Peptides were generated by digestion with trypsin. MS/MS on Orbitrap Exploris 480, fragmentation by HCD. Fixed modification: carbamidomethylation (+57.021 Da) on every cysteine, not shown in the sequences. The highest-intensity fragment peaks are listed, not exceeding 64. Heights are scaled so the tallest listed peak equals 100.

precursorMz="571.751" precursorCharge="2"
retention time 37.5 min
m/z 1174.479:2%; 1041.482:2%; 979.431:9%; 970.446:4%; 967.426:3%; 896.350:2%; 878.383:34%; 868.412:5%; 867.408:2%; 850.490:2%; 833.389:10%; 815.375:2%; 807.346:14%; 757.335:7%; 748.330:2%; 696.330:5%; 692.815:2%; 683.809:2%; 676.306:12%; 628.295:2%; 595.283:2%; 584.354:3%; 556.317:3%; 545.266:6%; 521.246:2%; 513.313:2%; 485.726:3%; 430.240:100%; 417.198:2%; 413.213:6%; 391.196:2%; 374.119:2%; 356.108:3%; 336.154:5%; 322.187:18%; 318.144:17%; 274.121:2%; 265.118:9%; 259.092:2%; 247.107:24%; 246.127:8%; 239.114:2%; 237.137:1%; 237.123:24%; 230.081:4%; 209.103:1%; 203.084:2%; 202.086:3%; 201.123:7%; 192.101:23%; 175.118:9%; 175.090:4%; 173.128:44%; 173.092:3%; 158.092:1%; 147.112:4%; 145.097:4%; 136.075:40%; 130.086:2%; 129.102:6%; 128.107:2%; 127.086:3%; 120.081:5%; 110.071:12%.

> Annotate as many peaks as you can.
y1 +R = 175.12, y4 +PGT = 430.24, y5 +D = 545.27, y6 +M = 676.31, y7 +M = 807.35, y8 +A = 878.38, y9 +T = 979.43, b2 +YT = 265.12, b3 +A = 336.15, y1-NH3 = 158.09, y4-NH3 = 413.21, b2-H2O = 247.11, b3-H2O = 318.14, a2 = 237.12, TA-CO internal = 145.10, TA internal = 173.09, AM-CO internal = 175.09, AM internal = 203.08, Imm-Y = 136.08

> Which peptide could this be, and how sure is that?
YTAMMDPGTR (99%)

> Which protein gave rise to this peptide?
thioglucosidase (HID58_030875, A0ABQ8CH79, Brassica napus), residues 408 to 417 (not unique: other genes encoding it, 7).

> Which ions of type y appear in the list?
y1, y4, y5, y6, y7, y8 and y9.

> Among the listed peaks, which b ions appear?
b2 and b3.

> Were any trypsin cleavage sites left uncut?
None were missed.